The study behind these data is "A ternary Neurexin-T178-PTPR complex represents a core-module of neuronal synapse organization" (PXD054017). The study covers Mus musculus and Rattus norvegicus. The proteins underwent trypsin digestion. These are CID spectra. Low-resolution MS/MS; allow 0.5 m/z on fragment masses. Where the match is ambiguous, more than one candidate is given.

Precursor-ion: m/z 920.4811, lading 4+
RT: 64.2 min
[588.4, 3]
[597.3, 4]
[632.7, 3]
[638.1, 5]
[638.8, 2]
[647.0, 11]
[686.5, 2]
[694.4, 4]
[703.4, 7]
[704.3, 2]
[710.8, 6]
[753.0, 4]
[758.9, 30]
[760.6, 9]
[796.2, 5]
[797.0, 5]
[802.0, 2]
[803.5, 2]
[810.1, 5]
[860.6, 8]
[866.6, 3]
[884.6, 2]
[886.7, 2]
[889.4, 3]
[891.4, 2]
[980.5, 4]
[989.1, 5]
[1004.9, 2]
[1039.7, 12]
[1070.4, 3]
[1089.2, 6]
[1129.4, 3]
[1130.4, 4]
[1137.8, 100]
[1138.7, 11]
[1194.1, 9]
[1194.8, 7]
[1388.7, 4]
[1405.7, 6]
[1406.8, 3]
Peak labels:
760.6 → y13^2
810.1 → y14^2 +V
860.6 → y15^2 +T
989.1 → y17^2 +QE
1039.7 → y18^2 +T
1089.2 → y19^2 +V
1137.8 → y20^2 +P
758.9 → y20^3
1194.1 → y21^2 +I
647.0 → b12^2
1405.7 → b13 +I
703.4 → b13^2
803.5 → b8-NH3
1406.8 → b13 13C
Proposed peptides:
#1 QHLGQQGADEEVIPVTQETVVLPIPVRDTPQER, 90%
Modifications: none
Elemental formula: C159H260N46O54
Theoretical neutral mass: 3677.9013 Da
Precursor mass error: -1.6 ppm
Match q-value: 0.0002
Precursor neutral mass: 3677.895 Da
Residues whose order the peaks leave open: Q1-V12, Q17-E18, V21-R33